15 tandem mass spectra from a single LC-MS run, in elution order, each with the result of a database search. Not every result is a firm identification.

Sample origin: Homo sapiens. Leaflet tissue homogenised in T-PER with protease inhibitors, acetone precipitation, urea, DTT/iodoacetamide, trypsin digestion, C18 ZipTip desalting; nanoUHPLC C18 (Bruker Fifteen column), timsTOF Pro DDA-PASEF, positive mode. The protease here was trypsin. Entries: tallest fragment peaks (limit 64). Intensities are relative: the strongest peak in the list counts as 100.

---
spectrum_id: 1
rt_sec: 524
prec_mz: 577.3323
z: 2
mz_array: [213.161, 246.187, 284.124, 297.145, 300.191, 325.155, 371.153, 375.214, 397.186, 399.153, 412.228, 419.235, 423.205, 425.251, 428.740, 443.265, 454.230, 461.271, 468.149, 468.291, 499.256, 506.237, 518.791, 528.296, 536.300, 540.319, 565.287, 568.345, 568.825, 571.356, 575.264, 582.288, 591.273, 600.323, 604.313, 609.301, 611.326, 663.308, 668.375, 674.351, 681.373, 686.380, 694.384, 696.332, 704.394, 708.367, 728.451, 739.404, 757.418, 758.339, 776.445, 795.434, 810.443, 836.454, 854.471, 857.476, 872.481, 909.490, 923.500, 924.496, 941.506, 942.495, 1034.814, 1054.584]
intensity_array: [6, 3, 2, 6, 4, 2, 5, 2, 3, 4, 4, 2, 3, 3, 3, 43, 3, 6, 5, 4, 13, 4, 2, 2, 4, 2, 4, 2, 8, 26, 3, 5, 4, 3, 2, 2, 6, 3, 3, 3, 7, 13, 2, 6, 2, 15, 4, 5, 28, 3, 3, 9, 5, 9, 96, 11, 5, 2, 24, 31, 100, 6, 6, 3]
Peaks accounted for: no ion series assigned
Top hit: no peptide assigned
Observed mass: 1152.650 Da

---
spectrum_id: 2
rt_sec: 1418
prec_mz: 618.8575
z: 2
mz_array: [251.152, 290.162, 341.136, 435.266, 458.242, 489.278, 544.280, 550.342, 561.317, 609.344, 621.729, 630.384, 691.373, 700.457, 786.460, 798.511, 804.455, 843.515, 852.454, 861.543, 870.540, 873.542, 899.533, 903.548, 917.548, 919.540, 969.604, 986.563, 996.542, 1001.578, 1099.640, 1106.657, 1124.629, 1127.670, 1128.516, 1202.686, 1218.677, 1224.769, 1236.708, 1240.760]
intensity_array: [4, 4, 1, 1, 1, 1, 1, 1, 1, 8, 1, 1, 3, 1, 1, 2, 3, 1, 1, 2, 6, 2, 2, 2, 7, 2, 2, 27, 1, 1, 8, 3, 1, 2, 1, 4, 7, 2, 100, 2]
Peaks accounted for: no ion series assigned
Top hit: unknown
Observed mass: 1235.700 Da

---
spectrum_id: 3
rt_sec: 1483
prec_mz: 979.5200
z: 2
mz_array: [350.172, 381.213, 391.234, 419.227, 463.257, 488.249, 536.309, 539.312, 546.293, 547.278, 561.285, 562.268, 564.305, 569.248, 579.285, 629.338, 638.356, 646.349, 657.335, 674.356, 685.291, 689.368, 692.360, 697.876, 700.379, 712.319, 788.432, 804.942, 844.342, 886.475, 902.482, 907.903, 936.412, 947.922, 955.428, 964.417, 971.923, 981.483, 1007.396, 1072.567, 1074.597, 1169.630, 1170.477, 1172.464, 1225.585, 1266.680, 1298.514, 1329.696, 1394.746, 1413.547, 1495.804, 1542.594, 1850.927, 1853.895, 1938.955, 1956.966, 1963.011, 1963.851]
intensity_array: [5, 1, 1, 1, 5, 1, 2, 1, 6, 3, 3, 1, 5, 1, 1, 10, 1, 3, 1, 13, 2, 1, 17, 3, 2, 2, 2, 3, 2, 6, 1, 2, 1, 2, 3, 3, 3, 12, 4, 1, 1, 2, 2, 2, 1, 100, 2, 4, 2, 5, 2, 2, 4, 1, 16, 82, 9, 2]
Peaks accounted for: y6 at 629.34, y7 +A at 700.38, y12 at 1169.63, y13 +P at 1266.68, y14 +Q at 1394.75, y14^2 at 697.88, y15 +T at 1495.80, y16^2 +L at 804.94, b3 +SYV at 350.17, b4 +L at 463.26, b5 +T at 564.31, b6 +Q at 692.36, b8 +PP at 886.48, b10 +SV at 1072.57, b13 +SVA at 1329.70, y14-NH3^2 at 689.37, b5-H2O at 546.29, b6-H2O at 674.36, a5 at 536.31, int. PPSV at 381.21
Top hit: SYVLTQPPSVSVAPGQTAR, 99%
Observed mass: 1957.025 Da; Termini: one end was not made by the enzyme

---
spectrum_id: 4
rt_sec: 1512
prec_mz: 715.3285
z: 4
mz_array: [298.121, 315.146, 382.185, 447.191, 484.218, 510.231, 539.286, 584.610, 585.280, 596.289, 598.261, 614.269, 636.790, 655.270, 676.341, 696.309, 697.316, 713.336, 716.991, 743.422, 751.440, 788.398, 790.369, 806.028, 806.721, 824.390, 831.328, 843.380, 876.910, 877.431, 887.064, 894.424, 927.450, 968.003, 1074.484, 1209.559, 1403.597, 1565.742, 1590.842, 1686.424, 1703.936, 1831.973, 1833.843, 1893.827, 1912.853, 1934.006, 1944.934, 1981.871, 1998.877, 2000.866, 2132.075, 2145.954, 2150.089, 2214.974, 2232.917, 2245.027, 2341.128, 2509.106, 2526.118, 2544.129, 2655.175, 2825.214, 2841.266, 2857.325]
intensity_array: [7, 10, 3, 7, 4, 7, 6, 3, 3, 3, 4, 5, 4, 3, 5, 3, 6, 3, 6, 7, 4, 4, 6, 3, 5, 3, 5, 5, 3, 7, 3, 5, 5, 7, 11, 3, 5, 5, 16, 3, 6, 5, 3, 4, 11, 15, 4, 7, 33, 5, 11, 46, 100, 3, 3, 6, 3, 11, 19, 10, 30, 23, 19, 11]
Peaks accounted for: y4 at 539.29, y5 +H at 676.34, y6 +N at 790.37, y7 +H at 927.45, y12 at 1565.74, y14^3 +SV at 584.61, y16 +SC(cam) at 1998.88, y17 +F at 2145.95, y18 +V at 2245.03, y20^3 +GN at 806.03, y21 +Q at 2544.13, y21^4 at 636.79, b2 +WQ at 315.15, b5 +QGN at 614.27, b6 +V at 713.34, y13-NH3^2 at 824.39, y15-H2O at 1893.83, y16-NH3 at 1981.87, y21-H2O at 2526.12, y22-NH3 at 2655.18, b2-NH3 at 298.12, b6-NH3 at 696.31, b7-NH3 at 843.38
Top hit: WQQGNVFSC(cam)SVMH(cam)EALHNHYTQK, 40%; alternatively WQQGNVFSC(cam)SVMHE(cam)ALHNHYTQK, 15%; alternatively WQQGNVFSC(cam)SVM(cam)HEALHNHYTQK, 15%
Observed mass: 2857.285 Da

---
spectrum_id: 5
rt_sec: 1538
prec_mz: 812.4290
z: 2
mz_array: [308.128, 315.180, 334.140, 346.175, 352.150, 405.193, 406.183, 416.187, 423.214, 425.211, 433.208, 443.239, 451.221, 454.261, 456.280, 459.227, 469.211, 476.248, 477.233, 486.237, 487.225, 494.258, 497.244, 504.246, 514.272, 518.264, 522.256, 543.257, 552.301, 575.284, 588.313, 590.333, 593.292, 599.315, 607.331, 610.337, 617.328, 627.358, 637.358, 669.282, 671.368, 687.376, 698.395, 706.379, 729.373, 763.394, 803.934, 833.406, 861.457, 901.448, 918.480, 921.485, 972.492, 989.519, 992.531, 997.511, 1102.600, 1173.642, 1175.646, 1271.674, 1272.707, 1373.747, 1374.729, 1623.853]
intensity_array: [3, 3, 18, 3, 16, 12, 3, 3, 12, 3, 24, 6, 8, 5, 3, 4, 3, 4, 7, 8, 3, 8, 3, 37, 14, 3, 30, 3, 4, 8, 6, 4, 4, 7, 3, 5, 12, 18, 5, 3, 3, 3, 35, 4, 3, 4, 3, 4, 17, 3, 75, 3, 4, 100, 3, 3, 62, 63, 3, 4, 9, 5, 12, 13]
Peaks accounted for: y7 at 861.46, y8 +G at 918.48, y9 +A at 989.52, y10 +L at 1102.60, b5 at 522.26, b7 +LA at 706.38, b8 +G at 763.39, y8-NH3 at 901.45, y9-NH3 at 972.49, b5-H2O at 504.25, b6-H2O at 617.33, precursor at 1623.85
Top hit: SLFSSLAGSQDLSRR, 65%
Observed mass: 1622.843 Da

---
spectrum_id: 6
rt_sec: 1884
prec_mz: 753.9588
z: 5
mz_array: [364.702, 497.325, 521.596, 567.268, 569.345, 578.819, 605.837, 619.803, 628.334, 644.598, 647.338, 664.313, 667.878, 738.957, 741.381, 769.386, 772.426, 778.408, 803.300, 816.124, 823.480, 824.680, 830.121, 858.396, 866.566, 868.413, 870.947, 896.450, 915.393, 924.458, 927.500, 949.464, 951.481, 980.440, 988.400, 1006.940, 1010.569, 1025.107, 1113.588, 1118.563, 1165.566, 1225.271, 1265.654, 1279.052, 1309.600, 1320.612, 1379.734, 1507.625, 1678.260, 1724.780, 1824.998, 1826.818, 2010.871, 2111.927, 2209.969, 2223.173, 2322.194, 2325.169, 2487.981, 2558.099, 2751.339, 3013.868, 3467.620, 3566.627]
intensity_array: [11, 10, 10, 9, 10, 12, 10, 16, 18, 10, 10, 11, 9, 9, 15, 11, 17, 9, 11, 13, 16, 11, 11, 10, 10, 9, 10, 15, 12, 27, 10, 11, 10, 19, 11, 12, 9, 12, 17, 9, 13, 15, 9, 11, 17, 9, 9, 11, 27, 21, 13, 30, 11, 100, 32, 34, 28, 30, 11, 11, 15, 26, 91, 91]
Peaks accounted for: no ion series assigned
Top hit: no confident match
Observed mass: 3764.758 Da

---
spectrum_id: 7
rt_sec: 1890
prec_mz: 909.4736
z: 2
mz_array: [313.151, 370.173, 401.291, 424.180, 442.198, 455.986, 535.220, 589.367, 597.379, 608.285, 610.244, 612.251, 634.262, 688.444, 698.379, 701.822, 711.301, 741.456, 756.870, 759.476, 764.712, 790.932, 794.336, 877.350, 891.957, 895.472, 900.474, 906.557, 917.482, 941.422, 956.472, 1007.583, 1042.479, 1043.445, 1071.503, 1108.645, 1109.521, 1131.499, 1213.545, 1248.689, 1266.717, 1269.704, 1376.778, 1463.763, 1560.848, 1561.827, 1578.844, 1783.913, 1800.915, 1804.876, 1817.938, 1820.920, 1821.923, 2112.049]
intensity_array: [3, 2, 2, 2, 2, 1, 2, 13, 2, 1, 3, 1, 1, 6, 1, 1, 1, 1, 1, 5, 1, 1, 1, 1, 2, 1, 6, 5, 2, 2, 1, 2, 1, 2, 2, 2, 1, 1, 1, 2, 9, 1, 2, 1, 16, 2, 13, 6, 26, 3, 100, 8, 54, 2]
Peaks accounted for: y3 +ILR at 401.29, y5 +TS at 589.37, y6 +V at 688.44, y7 +A at 759.48, y8 +F at 906.56, y9 +T at 1007.58, y10 +T at 1108.65, y12 +GT at 1266.72, y15 +PSQ at 1578.84, b4 at 424.18, y7-H2O at 741.46, y12-H2O at 1248.69, y13-H2O at 1376.78, y14-H2O at 1463.76, y15-H2O at 1560.85, y15-NH3 at 1561.83, b5-NH3 at 535.22, b8-NH3 at 794.34, precursor-H2O^2 at 900.47, int. PSQ at 313.15, int. PSQG at 370.17
Top hit: QE(-h2o)PSQGTTTFAVTSILR, 40%; alternatively QEPS(-h2o)QGTTTFAVTSILR, 25%; alternatively QEPSQGT(-h2o)TTFAVTSILR, 10%
Observed mass: 1816.933 Da

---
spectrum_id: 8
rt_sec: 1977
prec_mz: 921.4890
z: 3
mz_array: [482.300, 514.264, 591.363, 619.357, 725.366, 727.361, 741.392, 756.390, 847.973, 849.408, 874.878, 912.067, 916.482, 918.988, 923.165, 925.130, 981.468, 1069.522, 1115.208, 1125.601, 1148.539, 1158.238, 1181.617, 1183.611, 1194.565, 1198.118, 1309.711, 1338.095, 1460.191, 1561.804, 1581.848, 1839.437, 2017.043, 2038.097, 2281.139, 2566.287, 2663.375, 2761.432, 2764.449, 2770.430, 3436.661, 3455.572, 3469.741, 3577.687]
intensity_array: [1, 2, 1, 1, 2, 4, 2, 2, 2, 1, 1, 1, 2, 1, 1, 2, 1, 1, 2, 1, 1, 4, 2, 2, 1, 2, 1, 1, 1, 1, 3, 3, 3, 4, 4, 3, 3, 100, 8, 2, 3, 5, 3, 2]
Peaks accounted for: y4 at 514.26, y6 +PN at 725.37, y10 at 1181.62, y11 +K at 1309.71, y13^2 +SN(deam) at 756.39, y19 at 2281.14, y22 +TAI at 2566.29, y23 +P at 2663.38, b5 at 482.30, b6 +H at 619.36, b13^2 at 727.36, b14 +K at 1581.85, b15^2 +I at 847.97, b18 +ETI at 2038.10, a6 at 591.36
Top hit: VPTAIHQLYLDSN(deam)KIETIPNGYFK, 85%
Observed mass: 2761.445 Da

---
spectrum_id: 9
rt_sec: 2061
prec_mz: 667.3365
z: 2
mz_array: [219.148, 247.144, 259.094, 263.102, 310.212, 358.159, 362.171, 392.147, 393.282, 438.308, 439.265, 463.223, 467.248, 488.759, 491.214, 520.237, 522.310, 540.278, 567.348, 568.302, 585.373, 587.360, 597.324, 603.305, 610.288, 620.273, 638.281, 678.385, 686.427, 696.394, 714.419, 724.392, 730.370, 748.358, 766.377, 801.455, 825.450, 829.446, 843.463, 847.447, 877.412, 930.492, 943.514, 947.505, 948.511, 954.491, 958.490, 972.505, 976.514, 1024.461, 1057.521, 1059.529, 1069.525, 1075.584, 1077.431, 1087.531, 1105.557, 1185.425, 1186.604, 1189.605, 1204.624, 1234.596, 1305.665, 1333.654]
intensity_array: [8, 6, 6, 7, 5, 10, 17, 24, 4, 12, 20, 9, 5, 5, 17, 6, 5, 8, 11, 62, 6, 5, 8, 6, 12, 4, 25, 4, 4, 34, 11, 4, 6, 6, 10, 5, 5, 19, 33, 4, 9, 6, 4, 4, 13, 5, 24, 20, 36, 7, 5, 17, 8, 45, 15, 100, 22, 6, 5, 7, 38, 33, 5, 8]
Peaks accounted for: y9 at 972.51, y10 +D at 1087.53, y11 +F at 1234.60, b2 +VF at 247.14, b3 +D at 362.17, b5 +LQ at 603.31, b8 +QNL at 958.49, y9-H2O at 954.49, y10-H2O at 1069.53, a2 at 219.15, a8 at 930.49
Top hit: VFDLQQNLGSVN, 30%
Observed mass: 1332.658 Da

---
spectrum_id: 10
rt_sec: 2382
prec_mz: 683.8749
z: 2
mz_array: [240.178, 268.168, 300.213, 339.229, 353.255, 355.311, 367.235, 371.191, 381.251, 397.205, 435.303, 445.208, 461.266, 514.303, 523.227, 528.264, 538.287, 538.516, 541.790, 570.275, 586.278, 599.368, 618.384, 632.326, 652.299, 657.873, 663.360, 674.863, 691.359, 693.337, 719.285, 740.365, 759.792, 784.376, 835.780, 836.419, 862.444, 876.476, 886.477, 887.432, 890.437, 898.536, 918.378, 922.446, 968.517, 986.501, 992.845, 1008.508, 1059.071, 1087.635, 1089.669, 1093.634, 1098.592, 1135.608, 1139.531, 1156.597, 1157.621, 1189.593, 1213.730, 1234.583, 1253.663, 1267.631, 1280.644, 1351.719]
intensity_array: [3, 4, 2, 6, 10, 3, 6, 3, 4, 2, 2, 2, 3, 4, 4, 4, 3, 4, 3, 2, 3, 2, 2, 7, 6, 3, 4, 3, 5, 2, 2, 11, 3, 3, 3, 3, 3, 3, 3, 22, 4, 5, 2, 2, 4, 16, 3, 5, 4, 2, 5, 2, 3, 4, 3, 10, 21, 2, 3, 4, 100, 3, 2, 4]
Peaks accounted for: y5 at 740.37, y6 +F at 887.43, y7 +V at 986.50, y9 +GL at 1156.60, y10 +P at 1253.66, b3 +LPG at 268.17, b4 +L at 381.25, y8-NH3^2 at 541.79, a4 at 353.26, precursor-H2O^2 at 674.86, int. PGLV at 367.24, int. PGLVF at 514.30
Top hit: LPGLVFLYM(cam)EK, 45%; alternatively LPGLVFLYME(cam)K, 25%
Observed mass: 1365.735 Da

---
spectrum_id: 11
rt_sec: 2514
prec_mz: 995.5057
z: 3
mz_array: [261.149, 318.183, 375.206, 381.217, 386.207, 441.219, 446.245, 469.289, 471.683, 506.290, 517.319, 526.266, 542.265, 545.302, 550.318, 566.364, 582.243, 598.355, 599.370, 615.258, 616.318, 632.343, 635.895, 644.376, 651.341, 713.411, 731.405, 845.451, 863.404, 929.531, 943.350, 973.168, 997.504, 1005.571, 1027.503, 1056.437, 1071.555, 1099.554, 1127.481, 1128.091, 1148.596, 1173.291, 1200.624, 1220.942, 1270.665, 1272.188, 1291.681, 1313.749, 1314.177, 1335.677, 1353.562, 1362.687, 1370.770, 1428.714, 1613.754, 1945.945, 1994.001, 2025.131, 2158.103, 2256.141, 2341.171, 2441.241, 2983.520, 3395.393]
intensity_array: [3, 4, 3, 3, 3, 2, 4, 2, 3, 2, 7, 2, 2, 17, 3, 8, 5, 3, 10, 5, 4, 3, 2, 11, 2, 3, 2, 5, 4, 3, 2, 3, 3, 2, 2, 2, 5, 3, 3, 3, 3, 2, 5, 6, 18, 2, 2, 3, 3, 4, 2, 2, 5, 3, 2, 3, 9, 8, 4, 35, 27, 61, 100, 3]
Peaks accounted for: y5 at 616.32, y12 at 1428.71, y21 at 2341.17, b3 +GLF at 318.18, b4 +Q at 446.25, b5 +V at 545.30, b6 +V at 644.38, b7 +S at 731.41, b9 +GG at 845.45, b7-H2O at 713.41, b25-NH3^2 at 1362.69
Top hit: GLFQVVSGGM(ox)VLQ(-nh3)LQQGDQVWVEKDPK, 20%; alternatively GLFQVVSGGM(ox)VLQLQ(-nh3)QGDQVWVEKDPK, 15%
Observed mass: 2983.495 Da

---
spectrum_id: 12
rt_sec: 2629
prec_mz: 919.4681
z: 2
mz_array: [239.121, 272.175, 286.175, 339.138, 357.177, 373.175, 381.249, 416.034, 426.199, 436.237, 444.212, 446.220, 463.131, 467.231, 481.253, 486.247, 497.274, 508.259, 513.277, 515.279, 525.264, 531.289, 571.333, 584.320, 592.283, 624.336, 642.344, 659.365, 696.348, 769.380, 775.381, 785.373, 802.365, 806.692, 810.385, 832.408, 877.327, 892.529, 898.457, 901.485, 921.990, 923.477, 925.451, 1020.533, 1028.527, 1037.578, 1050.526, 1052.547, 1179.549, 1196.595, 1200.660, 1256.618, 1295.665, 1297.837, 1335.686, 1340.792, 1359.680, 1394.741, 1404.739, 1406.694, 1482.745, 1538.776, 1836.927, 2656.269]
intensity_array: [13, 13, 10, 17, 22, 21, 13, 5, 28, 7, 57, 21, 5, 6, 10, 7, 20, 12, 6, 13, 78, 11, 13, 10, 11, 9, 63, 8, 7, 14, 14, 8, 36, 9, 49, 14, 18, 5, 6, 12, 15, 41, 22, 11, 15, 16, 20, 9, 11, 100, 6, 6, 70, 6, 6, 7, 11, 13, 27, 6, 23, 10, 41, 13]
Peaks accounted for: no ion series assigned
Top hit: no reliable match
Observed mass: 1836.922 Da

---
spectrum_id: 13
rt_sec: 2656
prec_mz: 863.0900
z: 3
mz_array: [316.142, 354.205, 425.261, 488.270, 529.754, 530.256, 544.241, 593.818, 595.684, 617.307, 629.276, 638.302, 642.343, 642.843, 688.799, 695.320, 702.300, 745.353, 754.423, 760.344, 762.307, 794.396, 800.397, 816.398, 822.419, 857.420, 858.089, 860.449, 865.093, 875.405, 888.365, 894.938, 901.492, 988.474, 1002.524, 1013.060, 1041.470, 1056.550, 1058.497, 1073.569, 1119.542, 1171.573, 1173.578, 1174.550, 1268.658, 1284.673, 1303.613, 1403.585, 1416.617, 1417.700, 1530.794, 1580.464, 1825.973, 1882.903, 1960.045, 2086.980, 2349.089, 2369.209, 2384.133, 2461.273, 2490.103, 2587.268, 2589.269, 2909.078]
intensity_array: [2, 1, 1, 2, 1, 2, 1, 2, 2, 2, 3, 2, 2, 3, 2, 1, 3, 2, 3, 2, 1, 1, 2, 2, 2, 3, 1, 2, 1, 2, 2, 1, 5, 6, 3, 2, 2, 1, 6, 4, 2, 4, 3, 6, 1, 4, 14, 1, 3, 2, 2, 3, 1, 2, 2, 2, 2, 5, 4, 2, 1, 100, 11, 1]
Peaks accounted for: y4 at 488.27, y5 +E at 617.31, y6 +Q at 745.35, y7 +A at 816.40, y9 +NQ at 1058.50, y9^2 at 529.75, y10 +L at 1171.57, y11 +L at 1284.67, y11^2 at 642.84, y13^2 +WE at 800.40, y15 +LI at 1825.97, b7 at 762.31, b8 +L at 875.41, b9 +I at 988.47, b10 +W at 1174.55, b11 +E at 1303.61, b14^2 +LLN at 822.42, b20 at 2384.13, y9-NH3 at 1041.47, y19-NH3^2 at 1119.54, b6-H2O at 629.28, precursor-NH3^3 at 857.42, precursor at 2587.27
Top hit: (cam)-SMGGKEDLIWELLNQAQEHFGK, 30%; alternatively SMGGK(cam)EDLIWELLNQAQEHFGK, 20%; alternatively SMGGKE(cam)DLIWELLNQAQEHFGK, 15%; alternatively SM(cam)GGKEDLIWELLNQAQEHFGK, 5%
Observed mass: 2586.248 Da

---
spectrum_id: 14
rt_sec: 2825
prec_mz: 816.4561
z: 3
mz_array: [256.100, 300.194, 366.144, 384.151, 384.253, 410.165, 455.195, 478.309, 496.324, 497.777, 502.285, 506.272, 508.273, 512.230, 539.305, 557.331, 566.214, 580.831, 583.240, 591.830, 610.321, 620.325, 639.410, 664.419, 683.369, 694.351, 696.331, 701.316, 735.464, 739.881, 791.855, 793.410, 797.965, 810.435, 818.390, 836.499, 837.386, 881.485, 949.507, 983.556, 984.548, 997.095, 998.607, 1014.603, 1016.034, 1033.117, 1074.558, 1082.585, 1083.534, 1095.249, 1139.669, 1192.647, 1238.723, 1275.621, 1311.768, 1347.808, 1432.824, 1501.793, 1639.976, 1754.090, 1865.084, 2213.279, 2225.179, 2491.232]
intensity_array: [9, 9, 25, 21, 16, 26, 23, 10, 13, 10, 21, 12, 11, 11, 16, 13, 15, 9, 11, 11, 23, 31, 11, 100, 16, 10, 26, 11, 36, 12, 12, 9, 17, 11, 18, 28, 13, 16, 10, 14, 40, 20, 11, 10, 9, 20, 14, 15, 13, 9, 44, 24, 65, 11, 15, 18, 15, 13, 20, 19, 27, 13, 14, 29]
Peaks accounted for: y6 at 664.42, y7 +A at 735.46, y8 +T at 836.50, y9 +F at 983.56, y11 +GV at 1139.67, y12 +V at 1238.72, y19^2 at 997.10, b4 at 384.15, b5 +A at 455.20, b6 +Q at 583.24, b7 +L at 696.33, b4-H2O at 366.14, b6-NH3 at 566.21, int. TVV at 300.19
Top hit: AD(-h2o)SQAQLLLSTVVGVFTAPGLHLK, 20%; alternatively ADS(-h2o)QAQLLLSTVVGVFTAPGLHLK, 20%
Observed mass: 2446.346 Da

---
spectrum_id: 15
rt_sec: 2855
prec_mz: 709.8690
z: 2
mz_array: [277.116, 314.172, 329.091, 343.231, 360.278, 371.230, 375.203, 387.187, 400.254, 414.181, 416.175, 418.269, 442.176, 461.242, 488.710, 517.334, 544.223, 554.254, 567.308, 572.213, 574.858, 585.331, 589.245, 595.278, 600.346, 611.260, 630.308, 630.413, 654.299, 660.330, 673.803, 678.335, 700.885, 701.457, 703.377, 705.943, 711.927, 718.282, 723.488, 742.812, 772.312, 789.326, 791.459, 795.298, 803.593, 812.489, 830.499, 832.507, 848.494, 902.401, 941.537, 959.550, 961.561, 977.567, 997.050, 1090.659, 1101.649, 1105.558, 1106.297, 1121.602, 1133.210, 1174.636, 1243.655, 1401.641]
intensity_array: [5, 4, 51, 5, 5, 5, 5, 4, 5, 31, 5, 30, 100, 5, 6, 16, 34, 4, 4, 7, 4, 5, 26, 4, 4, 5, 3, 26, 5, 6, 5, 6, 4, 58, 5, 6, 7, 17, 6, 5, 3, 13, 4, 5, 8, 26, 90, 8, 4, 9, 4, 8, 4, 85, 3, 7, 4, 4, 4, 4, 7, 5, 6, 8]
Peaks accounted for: y4 at 418.27, y5 +V at 517.33, y6 +L at 630.41, y7 +A at 701.46, y8 +E at 830.50, y9 +F at 977.57, y10 +L at 1090.66, b3 +C(cam)AN(-nh3) at 329.09, b4 +L at 442.18, b5 +F at 589.25, b6 +E at 718.28, b7 +A at 789.33, b8 +L at 902.40, y3-H2O at 343.23, y4-H2O at 400.25, y8-H2O at 812.49, y9-H2O at 959.55, y11-H2O^2 at 585.33, b5-NH3 at 572.21, a4 at 414.18, int. FE at 277.12, int. EAL at 314.17, int. LVGT at 371.23, int. LFEA at 461.24
Top hit: C(cam)AN(-nh3)LFEALVGTLK, 75%
Observed mass: 1417.723 Da